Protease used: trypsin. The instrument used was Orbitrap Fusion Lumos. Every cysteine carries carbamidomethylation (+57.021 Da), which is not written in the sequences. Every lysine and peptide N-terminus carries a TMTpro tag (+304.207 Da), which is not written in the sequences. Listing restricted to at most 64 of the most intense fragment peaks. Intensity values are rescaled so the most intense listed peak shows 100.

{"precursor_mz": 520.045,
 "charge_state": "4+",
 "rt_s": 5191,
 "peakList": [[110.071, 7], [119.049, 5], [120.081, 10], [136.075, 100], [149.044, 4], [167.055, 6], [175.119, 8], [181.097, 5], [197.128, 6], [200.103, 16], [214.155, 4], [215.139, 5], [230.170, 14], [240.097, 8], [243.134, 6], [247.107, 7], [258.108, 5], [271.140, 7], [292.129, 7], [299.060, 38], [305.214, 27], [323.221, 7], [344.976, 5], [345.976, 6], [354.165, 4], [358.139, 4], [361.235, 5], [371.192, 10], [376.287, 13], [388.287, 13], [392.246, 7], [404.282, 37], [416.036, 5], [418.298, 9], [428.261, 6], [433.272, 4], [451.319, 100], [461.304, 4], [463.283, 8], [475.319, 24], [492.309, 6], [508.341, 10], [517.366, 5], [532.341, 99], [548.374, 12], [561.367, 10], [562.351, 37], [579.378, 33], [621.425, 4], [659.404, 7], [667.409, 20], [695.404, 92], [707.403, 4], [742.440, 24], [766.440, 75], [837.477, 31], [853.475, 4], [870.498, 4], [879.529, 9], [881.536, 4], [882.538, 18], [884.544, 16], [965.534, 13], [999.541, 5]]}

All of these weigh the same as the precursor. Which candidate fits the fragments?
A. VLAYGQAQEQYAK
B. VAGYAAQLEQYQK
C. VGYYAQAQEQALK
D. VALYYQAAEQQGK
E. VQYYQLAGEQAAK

B.

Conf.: 0.99
Identified fragments:
* 451.319 = y(1)
* 579.378 = y(2)
* 742.440 = y(3)
* 870.498 = y(4)
* 999.541 = y(5)
* 404.282 = b(1)
* 475.319 = b(2)
* 532.341 = b(3)
* 695.404 = b(4)
* 766.440 = b(5)
* 837.477 = b(6)
* 965.534 = b(7)
* 561.367 = y(2)-H2O
* 562.351 = y(2)-NH3
* 853.475 = y(4)-NH3
* 376.287 = a(1)
* 667.409 = a(4)
* 200.103 = int AQ
* 215.139 = int LE-CO
* 240.097 = int EQ-H2O
* 243.134 = int LE
* 258.108 = int EQ
* 271.140 = int AAQ
* 292.129 = int QY
* 371.192 = int QLE
* 136.075 = Imm-Y
* 305.214 = whole tag